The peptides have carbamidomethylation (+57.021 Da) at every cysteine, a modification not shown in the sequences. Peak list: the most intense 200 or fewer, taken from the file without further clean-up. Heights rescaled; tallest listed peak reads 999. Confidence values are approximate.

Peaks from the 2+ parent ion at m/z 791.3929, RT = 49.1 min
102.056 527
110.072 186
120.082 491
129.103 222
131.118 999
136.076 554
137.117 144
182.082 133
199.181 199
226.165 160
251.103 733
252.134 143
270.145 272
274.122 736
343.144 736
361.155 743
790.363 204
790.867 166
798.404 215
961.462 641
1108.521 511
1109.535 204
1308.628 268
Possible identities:
- LCSLFYTNEEVAK(+8): very high, 99%
Modifications: a heavy SILAC label on K13
Molecular formula: C64[13C]6H108N14[15N]2O23S
Monoisotopic mass: 1580.7636 Da
Mass error: +4.8 ppm
Cleavages seen: 6 of 12
Neutral mass: 1580.771 Da
Stretches of unproven order: L1-C2, T7-V11, A12-K13
Marked peaks:
| m/z | ion |
|---|---|
| 102.056 | imm. E |
| 120.082 | imm. F |
| 136.076 | imm. Y |
| 137.117 | y1-H2O |
| 226.165 | y2 |
| 274.122 | b2 |
| 343.144 | b3-H2O |
| 361.155 | b3 |
| 798.404 | y7 |
| 961.462 | y8 |
| 1108.521 | y9 |
| 1308.628 | y11 |

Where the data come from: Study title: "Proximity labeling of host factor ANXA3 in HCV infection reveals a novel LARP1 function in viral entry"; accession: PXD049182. The sample: organism: Homo sapiens; hepatitis C virus; strain: Huh7.5; material: cell lysate streptavidin pull-down; extract: biotinylated proteins, streptavidin enrichment, in-gel trypsin digest. Protease: trypsin. Spectra were recorded on Q Exactive using HCD fragmentation.